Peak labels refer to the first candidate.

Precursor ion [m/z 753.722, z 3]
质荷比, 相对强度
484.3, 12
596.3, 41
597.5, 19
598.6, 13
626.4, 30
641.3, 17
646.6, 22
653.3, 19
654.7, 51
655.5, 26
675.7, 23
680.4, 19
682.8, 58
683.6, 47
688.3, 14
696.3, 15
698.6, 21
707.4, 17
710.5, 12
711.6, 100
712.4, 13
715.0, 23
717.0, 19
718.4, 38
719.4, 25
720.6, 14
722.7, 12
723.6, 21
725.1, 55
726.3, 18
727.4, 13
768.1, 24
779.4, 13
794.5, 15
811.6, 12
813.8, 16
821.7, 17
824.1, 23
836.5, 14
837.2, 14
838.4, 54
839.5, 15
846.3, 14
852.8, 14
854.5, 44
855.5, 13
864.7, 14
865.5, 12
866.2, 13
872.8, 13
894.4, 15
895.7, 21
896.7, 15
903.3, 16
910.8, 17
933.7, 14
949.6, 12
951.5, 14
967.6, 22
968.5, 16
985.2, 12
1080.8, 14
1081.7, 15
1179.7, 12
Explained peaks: 596.3 y5, 838.4 y7 +LE, 951.5 y8 +L, 910.8 y16++, 854.5 b8, 967.6 b9 +I, 654.7 b12++ +LNN, 711.6 b13++ +L, 768.1 b14++ +L, 707.4 y6-H2O, 836.5 b8-H2O, 597.5 y5 isotope, 839.5 y7 isotope, 855.5 b8 isotope, 968.5 b9 isotope
Candidate sequences:
#1 [Carbamidomethyl]-VPEGDVTVILNNLLEGYDNK (20%)
#2 VPEGD[Carbamidomethyl]VTVILNNLLEGYDNK (10%)
#3 VPE[Carbamidomethyl]GDVTVILNNLLEGYDNK (5%)
Measured neutral mass: 2258.144 Da

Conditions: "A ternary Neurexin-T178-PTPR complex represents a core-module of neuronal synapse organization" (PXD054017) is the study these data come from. The study covers Mus musculus and Rattus norvegicus. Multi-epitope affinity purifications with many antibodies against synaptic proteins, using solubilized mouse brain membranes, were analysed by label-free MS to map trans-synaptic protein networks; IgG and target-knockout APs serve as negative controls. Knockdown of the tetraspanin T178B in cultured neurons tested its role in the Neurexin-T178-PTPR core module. Recorded for this sample: material: brain membrane fraction; treatment: affinity purification with anti-GBRA1; method: Orbitrap Elite, CID top10. Enzyme: trypsin. The fragment scans are low resolution (about ±0.5 m/z).